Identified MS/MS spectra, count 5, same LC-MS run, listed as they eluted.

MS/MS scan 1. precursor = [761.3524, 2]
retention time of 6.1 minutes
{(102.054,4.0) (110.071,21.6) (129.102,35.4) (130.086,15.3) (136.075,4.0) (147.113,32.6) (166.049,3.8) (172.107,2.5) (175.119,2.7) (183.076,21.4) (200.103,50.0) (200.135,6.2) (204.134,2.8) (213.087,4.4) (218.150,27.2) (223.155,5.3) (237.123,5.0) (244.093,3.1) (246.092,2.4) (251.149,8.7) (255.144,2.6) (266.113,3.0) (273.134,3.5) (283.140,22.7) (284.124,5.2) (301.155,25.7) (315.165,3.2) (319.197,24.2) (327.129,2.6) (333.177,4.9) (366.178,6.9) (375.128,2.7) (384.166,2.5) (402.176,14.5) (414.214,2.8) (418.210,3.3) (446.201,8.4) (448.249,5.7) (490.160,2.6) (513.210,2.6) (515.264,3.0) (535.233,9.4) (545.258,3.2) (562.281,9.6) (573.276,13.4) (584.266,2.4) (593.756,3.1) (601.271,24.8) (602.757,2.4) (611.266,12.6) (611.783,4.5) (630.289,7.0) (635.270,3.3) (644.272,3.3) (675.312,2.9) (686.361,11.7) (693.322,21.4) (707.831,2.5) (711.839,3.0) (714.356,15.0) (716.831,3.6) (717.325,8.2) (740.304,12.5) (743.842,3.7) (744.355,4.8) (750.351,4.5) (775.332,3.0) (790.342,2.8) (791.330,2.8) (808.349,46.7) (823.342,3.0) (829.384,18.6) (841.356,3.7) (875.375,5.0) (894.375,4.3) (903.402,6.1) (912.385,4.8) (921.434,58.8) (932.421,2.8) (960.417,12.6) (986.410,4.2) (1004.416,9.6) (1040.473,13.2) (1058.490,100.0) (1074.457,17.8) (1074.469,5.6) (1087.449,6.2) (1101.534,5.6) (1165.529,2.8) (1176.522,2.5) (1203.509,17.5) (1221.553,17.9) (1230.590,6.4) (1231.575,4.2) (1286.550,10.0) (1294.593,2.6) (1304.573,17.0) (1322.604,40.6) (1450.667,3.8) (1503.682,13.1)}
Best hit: AQTYHLDMNETAK
Assignment confidence: 0.99
Explained peaks: 1058.490 -> y9; 921.434 -> y8; 200.103 -> b2; 808.349 -> y7; 1322.604 -> y11; 129.102 -> y1-H2O; 147.113 -> y1; 218.150 -> y2; 601.271 -> b5; 319.197 -> y3; 283.140 -> b3-H2O; 110.071 -> imm. H; 693.322 -> y6; 183.076 -> b2-NH3; 829.384 -> b7; 1221.553 -> y10; 1203.509 -> b10; 130.086 -> y1-NH3; 714.356 -> b6; 402.176 -> int. TYH; 573.276 -> a5; 1040.473 -> y9-H2O; 960.417 -> b8; 686.361 -> a6; 1286.550 -> b11-H2O; 562.281 -> y5; 251.149 -> int. HL; 446.201 -> b4-H2O; 717.325 -> y12-NH3^2+; 366.178 -> int. HLD; 1074.469 -> b9; 223.155 -> int. HL-CO; 284.124 -> b3-NH3; 102.054 -> imm. E; 136.075 -> imm. Y; 1450.667 -> y12; 716.831 -> y12-H2O^2+; 644.272 -> b11-NH3^2+; 545.258 -> y5-NH3; 244.093 -> int. NE; 515.264 -> int. TYHL; 675.312 -> y6-H2O; 414.214 -> int. YHL; 790.342 -> y7-H2O; 791.330 -> y7-NH3; 490.160 -> int. DMNE; 172.107 -> a2; 384.166 -> int. TYH-H2O; 246.092 -> int. MN

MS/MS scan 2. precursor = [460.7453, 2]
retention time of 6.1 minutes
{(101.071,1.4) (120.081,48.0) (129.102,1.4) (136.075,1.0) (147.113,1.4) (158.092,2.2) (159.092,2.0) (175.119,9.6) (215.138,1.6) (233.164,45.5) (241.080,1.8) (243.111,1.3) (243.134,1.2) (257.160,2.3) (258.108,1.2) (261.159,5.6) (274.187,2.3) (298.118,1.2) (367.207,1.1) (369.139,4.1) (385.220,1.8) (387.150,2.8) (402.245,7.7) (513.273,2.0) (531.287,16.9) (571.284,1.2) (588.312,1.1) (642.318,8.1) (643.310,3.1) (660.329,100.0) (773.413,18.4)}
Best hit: FIEEQVR
Assignment confidence: 0.99
Explained peaks: 660.329 -> y5; 120.081 -> imm. F; 233.164 -> a2; 773.413 -> y6; 531.287 -> y4; 175.119 -> y1; 642.318 -> y5-H2O; 402.245 -> y3; 261.159 -> b2; 369.139 -> int. EEQ-H2O; 387.150 -> int. EEQ; 257.160 -> y2-NH3; 274.187 -> y2; 158.092 -> y1-NH3; 513.273 -> y4-H2O; 385.220 -> y3-NH3; 215.138 -> int. IE-CO; 101.071 -> imm. Q; 243.134 -> int. IE; 258.108 -> int. EQ

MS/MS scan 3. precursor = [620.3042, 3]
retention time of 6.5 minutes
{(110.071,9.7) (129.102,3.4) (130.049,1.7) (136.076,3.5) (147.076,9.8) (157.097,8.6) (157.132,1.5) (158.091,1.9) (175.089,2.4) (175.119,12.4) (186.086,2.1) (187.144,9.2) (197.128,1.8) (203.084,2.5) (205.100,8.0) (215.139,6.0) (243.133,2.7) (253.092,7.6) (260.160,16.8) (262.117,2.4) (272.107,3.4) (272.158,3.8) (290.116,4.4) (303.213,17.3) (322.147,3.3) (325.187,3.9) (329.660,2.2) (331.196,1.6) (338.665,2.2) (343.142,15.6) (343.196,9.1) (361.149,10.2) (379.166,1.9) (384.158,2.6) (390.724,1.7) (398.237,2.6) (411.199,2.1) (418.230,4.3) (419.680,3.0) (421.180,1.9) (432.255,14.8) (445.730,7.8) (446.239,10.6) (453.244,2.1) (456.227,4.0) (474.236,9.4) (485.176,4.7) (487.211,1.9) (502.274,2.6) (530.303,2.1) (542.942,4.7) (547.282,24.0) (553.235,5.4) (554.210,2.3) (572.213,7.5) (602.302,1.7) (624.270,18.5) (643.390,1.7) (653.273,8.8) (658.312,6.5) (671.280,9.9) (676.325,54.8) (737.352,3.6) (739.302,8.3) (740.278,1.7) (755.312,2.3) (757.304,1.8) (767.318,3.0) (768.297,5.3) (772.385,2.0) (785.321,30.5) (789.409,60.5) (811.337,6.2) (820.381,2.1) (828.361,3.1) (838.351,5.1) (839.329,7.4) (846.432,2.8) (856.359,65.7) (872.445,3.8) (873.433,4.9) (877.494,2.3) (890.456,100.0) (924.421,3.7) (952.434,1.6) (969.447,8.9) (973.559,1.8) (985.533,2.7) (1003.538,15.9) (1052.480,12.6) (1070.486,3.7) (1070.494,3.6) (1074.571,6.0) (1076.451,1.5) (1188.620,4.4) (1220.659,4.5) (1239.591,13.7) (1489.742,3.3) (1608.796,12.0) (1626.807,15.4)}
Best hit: TMHDSVNALTLEDEKR
Assignment confidence: 0.99
Explained peaks: 890.456 -> y7; 856.359 -> b8; 789.409 -> y6; 676.325 -> y5; 785.321 -> b7; 547.282 -> y4; 303.213 -> y2; 1003.538 -> y8; 1626.807 -> y14; 432.255 -> y3; 1052.480 -> b10-H2O; 175.119 -> y1; 1608.796 -> y14-H2O; 671.280 -> b6; 110.071 -> imm. H; 187.144 -> int. LT-CO; 969.447 -> b9; 653.273 -> b6-H2O; 205.100 -> a2; 445.730 -> y7^2+; 253.092 -> int. HD; 572.213 -> b5; 839.329 -> b8-NH3; 658.312 -> y5-H2O; 1074.571 -> y9; 215.139 -> int. LT; 768.297 -> b7-NH3; 838.351 -> b8-H2O; 873.433 -> y7-NH3; 485.176 -> b4; 542.942 -> y14^3+; 1188.620 -> y10; 872.445 -> y7-H2O; 1070.494 -> b10; 1489.742 -> y13; 828.361 -> a8; 767.318 -> b7-H2O; 419.680 -> b8-H2O^2+; 985.533 -> y8-H2O; 243.133 -> int. LE; 398.237 -> int. VNAL; 502.274 -> y8^2+; 384.158 -> b7-H2O^2+; 329.660 -> y5-H2O^2+; 338.665 -> y5^2+; 186.086 -> int. NA; 772.385 -> y6-NH3; 158.091 -> y1-NH3; 197.128 -> int. LT-H2O

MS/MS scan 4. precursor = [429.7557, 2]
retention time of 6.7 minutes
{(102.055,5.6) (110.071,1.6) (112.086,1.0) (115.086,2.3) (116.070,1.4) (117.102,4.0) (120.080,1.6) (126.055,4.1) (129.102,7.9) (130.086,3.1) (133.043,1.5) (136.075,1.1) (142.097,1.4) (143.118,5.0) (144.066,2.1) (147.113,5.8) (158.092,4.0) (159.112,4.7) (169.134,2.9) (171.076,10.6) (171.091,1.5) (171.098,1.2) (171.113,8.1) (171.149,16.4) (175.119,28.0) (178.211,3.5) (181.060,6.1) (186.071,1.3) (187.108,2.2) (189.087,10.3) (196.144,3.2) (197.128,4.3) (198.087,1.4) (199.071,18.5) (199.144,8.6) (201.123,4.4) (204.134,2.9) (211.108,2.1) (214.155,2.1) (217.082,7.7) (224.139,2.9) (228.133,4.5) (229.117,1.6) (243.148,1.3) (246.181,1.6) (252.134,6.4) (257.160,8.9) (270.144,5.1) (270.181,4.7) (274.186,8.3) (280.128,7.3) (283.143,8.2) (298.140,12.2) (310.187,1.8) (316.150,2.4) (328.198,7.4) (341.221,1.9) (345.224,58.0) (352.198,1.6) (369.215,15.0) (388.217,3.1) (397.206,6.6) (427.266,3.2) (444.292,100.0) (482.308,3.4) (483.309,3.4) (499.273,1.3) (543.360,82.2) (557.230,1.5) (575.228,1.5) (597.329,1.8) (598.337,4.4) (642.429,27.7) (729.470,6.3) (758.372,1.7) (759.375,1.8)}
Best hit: ESVVVAVR
Assignment confidence: 0.99
Explained peaks: 444.292 -> y4; 543.360 -> y5; 345.224 -> y3; 175.119 -> y1; 642.429 -> y6; 199.071 -> b2-H2O; 171.149 -> int. VV-CO; 298.140 -> b3-H2O; 189.087 -> a2; 257.160 -> y2-NH3; 199.144 -> int. VV; 274.186 -> y2; 171.113 -> int. VA; 217.082 -> b2; 328.198 -> y3-NH3; 397.206 -> b4-H2O; 102.055 -> a1; 143.118 -> int. VA-CO; 159.112 -> int. SV-CO; 270.181 -> int. VVA; 158.092 -> y1-NH3; 427.266 -> y4-NH3; 316.150 -> b3; 187.108 -> int. SV; 112.086 -> imm. R-NH3

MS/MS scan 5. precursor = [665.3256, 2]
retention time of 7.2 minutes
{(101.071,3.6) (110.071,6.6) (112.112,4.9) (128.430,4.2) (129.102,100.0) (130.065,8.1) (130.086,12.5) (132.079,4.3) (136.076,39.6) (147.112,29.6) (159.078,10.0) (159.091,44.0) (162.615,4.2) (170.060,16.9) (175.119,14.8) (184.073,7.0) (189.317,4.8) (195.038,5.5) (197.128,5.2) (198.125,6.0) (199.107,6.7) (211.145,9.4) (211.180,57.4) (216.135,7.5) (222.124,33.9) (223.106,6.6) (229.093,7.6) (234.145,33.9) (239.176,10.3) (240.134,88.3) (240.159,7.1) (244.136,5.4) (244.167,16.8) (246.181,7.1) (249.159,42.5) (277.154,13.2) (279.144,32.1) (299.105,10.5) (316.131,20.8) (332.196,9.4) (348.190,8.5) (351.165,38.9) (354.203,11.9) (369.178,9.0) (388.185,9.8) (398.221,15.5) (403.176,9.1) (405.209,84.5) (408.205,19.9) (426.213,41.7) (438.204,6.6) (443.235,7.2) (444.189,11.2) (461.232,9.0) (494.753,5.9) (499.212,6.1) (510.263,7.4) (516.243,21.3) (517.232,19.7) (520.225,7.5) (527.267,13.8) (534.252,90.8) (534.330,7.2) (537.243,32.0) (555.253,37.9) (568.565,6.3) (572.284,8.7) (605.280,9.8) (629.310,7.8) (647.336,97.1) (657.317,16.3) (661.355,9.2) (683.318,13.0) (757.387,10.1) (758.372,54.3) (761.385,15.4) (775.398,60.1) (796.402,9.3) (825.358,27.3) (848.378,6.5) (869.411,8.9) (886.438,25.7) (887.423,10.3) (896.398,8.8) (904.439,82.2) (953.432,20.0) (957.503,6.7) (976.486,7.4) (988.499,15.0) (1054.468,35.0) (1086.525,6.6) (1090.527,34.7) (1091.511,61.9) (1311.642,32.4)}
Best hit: (pyro)-QKWEQIEGNSK
Assignment confidence: 0.99
Explained peaks: 129.102 -> y1-H2O; 647.336 -> y6; 534.252 -> y5; 240.134 -> b2; 405.209 -> y4; 904.439 -> y8; 775.398 -> y7; 758.372 -> y7-NH3; 159.091 -> imm. W; 426.213 -> b3; 555.253 -> b4; 1090.527 -> y9; 234.145 -> y2; 222.124 -> b2-H2O; 537.243 -> b4-H2O; 147.112 -> y1; 886.438 -> y8-H2O; 516.243 -> y5-H2O; 316.131 -> int. WE; 408.205 -> b3-H2O; 517.232 -> y5-NH3; 398.221 -> a3; 683.318 -> b5; 130.086 -> y1-NH3; 444.189 -> int. WEQ; 887.423 -> y8-NH3; 757.387 -> y7-H2O; 388.185 -> y4-NH3; 796.402 -> b6; 572.284 -> int. KWEQ; 348.190 -> y3; 216.135 -> y2-H2O; 223.106 -> b2-NH3; 101.071 -> imm. Q

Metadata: Proteolysis: trypsin. Measured on Orbitrap Fusion Lumos.